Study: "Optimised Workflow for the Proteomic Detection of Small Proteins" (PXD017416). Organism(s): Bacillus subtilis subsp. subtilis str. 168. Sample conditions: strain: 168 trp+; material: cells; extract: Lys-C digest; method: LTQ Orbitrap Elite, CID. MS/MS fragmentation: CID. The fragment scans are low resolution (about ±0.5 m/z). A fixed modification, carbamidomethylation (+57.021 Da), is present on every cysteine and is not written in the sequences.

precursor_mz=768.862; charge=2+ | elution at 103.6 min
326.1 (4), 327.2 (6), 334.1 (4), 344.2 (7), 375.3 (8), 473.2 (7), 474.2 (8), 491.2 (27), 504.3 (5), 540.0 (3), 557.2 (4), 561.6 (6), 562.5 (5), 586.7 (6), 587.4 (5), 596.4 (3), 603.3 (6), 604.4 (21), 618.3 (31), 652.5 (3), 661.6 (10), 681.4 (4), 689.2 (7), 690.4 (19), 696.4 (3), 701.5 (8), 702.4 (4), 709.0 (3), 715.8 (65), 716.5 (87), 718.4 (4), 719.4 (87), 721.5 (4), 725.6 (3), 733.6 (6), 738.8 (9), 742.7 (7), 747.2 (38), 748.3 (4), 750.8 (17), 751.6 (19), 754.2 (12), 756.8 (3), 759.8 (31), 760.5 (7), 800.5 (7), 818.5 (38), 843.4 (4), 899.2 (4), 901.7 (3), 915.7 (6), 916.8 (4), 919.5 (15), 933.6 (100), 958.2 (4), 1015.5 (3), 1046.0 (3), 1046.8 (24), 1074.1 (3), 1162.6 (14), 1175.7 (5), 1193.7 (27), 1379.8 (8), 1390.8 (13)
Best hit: [+43.0058]-NGEFIDVTNEDLK
Estimated confidence: medium
Observed mass: 1535.709 Da
Assigned peaks:
327.2 → b3-NH3
344.2 → b3
375.3 → y3
473.2 → b4-H2O
474.2 → b4-NH3
491.2 → b4
504.3 → y4
604.4 → b5
618.3 → y5
690.4 → y12++
701.5 → y6-H2O or b6-H2O
719.4 → y6
759.8 → parent-H2O++
818.5 → y7
919.5 → b8
933.6 → y8
1015.5 → b9-H2O
1046.8 → y9
1162.6 → b10
1175.7 → y10-H2O
1193.7 → y10
1379.8 → y12
1390.8 → b12